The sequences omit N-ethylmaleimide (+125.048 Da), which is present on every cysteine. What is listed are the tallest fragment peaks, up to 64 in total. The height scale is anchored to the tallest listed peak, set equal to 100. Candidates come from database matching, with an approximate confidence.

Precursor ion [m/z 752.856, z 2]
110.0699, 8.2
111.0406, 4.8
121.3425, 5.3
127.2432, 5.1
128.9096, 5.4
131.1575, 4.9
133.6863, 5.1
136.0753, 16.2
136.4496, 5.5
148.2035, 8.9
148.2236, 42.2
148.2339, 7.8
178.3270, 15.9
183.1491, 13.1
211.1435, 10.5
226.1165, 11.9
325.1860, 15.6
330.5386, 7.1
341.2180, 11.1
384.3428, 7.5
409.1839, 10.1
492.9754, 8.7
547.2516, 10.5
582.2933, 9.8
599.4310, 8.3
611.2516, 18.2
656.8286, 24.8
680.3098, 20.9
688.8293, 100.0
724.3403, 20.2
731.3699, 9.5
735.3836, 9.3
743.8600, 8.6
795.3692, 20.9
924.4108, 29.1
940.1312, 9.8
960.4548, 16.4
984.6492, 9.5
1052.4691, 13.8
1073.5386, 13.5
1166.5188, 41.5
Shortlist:
#1 GAPLNQEALSDSM[+15.9949]R 99%
Chemical formula: C60H101N19O24S | Calculated mass: 1503.6988 Da | Bonds covered: 9 of 13 | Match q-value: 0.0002
Explained peaks:
183.1491: int(PL-CO)
211.1435: int(PL)
226.1165: b3
325.1860: int(PLN)
409.1839: y3
547.2516: y5-CH4SO
582.2933: int(PLNQE)
611.2516: y5
656.8286: y12-CH4SO 2+
680.3098: y12-NH3 2+
688.8293: y12 2+
724.3403: y6
731.3699: y7-CH4SO
743.8600: parent-H2O 2+
795.3692: y7
924.4108: y8
1052.4691: y9
1166.5188: y10

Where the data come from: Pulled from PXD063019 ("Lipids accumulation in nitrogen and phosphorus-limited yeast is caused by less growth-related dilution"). Species listed for the study: Yarrowia lipolytica and Rhodotorula toruloides. Enzymatic digestion was performed using trypsin. How were the ions fragmented? By HCD.